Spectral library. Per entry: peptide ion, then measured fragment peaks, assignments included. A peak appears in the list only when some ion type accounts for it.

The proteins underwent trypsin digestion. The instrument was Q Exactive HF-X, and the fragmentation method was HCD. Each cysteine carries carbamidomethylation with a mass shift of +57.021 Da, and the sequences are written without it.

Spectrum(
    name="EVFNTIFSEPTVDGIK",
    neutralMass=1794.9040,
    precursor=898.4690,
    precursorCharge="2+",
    mz=[120.083, 129.104, 147.114, 197.131, 201.126, 211.111, 215.142, 216.101, 229.121, 262.122, 317.223, 345.160, 363.170, 376.193, 413.210, 432.252, 573.273, 574.265, 591.286, 686.362, 687.343, 729.424, 858.464, 945.500, 1092.571, 1205.657, 1306.708, 1420.754],
    h=[41, 9, 14, 7, 37, 8, 8, 13, 38, 19, 18, 20, 18, 7, 10, 16, 31, 11, 17, 13, 9, 54, 18, 50, 100, 29, 14, 9],
    label=["imm. F", "y1-H2O", "y1", "internal-TI-H2O", "a2", "b2-H2O", "internal-TI", "internal-NT", "b2", "internal-FN", "y3", "internal-FNT-H2O", "internal-FNT", "b3", "internal-PTVD", "y4", "b5-H2O", "b5-NH3", "b5", "b6-H2O", "b6-NH3", "y7", "y8", "y9", "y10", "y11", "y12", "y13"]
)
ID confidence: 0.99

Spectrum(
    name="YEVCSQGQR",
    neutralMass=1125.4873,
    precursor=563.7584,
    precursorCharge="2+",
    mz=[133.045, 136.078, 175.119, 260.110, 265.122, 293.117, 360.204, 368.167, 392.186, 417.704, 488.265, 575.298, 735.330, 834.401, 963.444],
    h=[6, 91, 13, 10, 87, 100, 19, 7, 8, 8, 10, 46, 86, 97, 17],
    label=["imm. C(cam)", "imm. Y", "y1", "internal-VC", "a2", "b2", "y3", "y6++", "b3", "y7++", "y4", "y5", "y6", "y7", "y8"]
)
ID confidence: 0.99

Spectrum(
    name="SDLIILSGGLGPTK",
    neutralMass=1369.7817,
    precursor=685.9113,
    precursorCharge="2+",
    mz=[129.104, 130.088, 147.115, 199.183, 203.069, 227.179, 228.137, 315.170, 316.154, 327.207, 345.218, 401.245, 402.241, 429.240, 542.326, 572.349, 629.370, 716.403, 829.488, 942.574, 1055.661],
    h=[11, 7, 16, 15, 11, 14, 12, 7, 100, 7, 16, 15, 28, 48, 19, 7, 33, 56, 64, 79, 17],
    label=["y1-H2O", "y1-NH3", "y1", "internal-LI-CO", "b2", "internal-LI", "internal-GGL", "internal-LSGG", "b3", "y3-H2O", "y3", "a4", "y4", "b4", "b5", "y6", "y7", "y8", "y9", "y10", "y11"]
)
ID confidence: 0.90